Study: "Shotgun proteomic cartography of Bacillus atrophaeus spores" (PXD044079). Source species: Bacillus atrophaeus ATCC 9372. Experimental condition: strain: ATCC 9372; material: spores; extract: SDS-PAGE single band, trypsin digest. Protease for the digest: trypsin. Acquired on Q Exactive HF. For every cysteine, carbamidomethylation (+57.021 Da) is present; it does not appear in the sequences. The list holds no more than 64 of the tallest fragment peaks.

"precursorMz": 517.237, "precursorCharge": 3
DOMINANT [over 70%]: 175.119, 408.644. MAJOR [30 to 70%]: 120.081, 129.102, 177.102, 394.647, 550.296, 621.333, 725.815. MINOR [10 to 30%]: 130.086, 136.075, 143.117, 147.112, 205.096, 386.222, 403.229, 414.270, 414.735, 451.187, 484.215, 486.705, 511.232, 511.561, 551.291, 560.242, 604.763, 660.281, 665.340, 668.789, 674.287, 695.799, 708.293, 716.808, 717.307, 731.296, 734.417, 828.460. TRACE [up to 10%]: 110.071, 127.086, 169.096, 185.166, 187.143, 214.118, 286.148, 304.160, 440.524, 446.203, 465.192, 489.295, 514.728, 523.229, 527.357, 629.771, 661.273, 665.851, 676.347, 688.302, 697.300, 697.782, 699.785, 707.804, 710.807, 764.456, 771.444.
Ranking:
  VNQYSGELAFVER plus a calcium ion in place of two protons (+37.947 Da), site not determined - highly likely, 90%
Source protein: 6-phosphogluconolactonase (BATR1942_04190, A0ABN3Z899) | Organism: Bacillus atrophaeus | Observed mass: 1548.689 Da
Explained peaks: 175.12 -> y1 +R; 304.16 -> y2 +E; 403.23 -> y3 +V; 550.30 -> y4 +F; 621.33 -> y5 +A; 734.42 -> y6 +L; 523.23 -> y9^2+ +SGE[Cation:Ca]; 604.76 -> y10^2+ +Y; 668.79 -> y11^2+ +Q; 725.82 -> y12^2+ +N; 484.22 -> y12^3+; 214.12 -> b2 +VN; 286.15 -> y2-H2O; 660.28 -> y11-NH3^2+; 716.81 -> y12-H2O^2+; 717.31 -> y12-NH3^2+; 511.23 -> p-H2O^3+; 511.56 -> p-NH3^3+; 120.08 -> immonium F; 136.08 -> immonium Y